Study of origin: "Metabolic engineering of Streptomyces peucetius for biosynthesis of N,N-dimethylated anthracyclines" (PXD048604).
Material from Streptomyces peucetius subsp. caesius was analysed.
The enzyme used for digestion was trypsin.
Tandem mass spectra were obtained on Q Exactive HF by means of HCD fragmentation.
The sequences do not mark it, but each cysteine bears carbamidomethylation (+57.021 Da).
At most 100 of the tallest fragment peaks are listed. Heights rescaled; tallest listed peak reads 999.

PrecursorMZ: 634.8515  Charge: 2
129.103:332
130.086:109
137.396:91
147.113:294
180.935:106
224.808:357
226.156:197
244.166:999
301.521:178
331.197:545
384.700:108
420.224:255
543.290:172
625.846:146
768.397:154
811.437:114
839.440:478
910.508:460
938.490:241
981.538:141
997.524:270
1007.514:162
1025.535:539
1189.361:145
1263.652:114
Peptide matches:
1) RVETGPQAVSPK - high, 99%
Intensity explained: 79%
Residues whose order the peaks leave open: R1-G5, P6-Q7
Annotated peaks:
mz,ion
129.103,y1-H2O
130.086,y1-NH3
147.113,y1
226.156,y2-H2O
244.166,y2
331.197,y3
384.700,b7^2
420.224,b8^2
543.290,b5
625.846,precursor-H2O^2
768.397,b7
811.437,a8
839.440,b8
910.508,a9
938.490,b9
1007.514,b10-H2O
1025.535,b10